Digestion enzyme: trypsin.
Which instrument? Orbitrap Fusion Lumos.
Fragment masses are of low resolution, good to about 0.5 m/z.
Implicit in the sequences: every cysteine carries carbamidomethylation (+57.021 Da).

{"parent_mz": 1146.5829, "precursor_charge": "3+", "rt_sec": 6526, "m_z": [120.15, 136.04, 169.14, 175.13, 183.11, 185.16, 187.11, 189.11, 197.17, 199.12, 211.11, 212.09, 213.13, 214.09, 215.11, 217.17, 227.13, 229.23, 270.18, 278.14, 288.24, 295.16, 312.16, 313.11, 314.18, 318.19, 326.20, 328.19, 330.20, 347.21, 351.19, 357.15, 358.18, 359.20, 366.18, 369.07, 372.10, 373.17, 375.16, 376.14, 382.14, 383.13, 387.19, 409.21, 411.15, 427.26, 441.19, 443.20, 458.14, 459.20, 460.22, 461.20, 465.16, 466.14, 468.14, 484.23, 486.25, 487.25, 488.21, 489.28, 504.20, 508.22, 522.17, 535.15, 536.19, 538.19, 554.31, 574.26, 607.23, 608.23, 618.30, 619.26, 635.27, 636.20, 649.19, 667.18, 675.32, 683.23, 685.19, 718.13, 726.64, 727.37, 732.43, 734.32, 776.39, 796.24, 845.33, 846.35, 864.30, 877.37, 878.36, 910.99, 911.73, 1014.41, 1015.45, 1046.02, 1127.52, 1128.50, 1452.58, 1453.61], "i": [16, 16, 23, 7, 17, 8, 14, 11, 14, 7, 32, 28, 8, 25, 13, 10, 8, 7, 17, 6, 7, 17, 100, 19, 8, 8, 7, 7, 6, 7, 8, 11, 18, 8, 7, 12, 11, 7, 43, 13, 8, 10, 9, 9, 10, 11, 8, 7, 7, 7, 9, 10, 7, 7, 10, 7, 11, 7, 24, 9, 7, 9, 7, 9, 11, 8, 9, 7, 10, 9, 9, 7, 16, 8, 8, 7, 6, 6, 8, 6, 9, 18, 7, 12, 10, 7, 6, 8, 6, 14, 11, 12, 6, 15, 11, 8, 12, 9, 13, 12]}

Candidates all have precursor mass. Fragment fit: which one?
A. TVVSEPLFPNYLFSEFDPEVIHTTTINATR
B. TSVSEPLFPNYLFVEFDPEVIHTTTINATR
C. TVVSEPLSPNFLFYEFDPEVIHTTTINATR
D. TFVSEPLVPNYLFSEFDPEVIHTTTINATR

B, peptide TSVSEPLFPNYLFVEFDPEVIHTTTINATR. Series b and y, matched ions: 13 for A, 17 for B, 14 for C and 12 for D.

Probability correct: 0.99
Fragment matches: 375.16 (b4), 120.15 (immonium F), 136.04 (immonium Y), 1014.41 (y9), 877.37 (y8), 1452.58 (y13), 376.14 (b4+i), 1453.61 (y13+i), 1127.52 (y10), 189.11 (b2), 357.15 (b4-H2O), 1015.45 (y9+i), 461.20 (y4), 776.39 (y7), 1128.50 (y10+i), 1046.02 (y18^2), 175.13 (y1), 443.20 (y4-H2O), 347.21 (y3), 504.20 (b5), 574.26 (y5), 675.32 (y6)